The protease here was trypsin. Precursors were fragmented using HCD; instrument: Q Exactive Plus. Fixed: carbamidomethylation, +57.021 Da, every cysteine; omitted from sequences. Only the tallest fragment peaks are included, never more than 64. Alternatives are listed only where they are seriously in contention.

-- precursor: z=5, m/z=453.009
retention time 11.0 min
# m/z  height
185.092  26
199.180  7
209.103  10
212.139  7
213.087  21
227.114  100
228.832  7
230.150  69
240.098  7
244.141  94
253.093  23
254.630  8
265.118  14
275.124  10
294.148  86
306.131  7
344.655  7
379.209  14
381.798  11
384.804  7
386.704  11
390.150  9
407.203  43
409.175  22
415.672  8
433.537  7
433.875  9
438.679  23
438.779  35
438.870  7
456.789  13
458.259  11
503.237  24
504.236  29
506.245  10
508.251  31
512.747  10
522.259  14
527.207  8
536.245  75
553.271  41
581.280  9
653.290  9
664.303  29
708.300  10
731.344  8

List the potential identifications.
SRYEQSPDHHHDHLIDM[Oxidation]K [high, 99%]

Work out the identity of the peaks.
* 294.148 = y2
* 409.175 = y3
* 522.259 = y4
* 386.704 = y6++
* 512.747 = y8++
* 581.280 = y9++
* 433.537 = y10+++
* 504.236 = y12+++
* 244.141 = b2
* 407.203 = b3
* 536.245 = b4
* 664.303 = b5
* 230.150 = y2-CH4SO
* 458.259 = y4-CH4SO
* 227.114 = b2-NH3
* 379.209 = a3
* 508.251 = a4
* 185.092 = SP internal
* 213.087 = PD internal
* 253.093 = DH internal
* 275.124 = HH internal
* 390.150 = DHH internal
* 503.237 = HDHL internal
* 527.207 = DHHH internal
* 433.875 = y10+++ iso1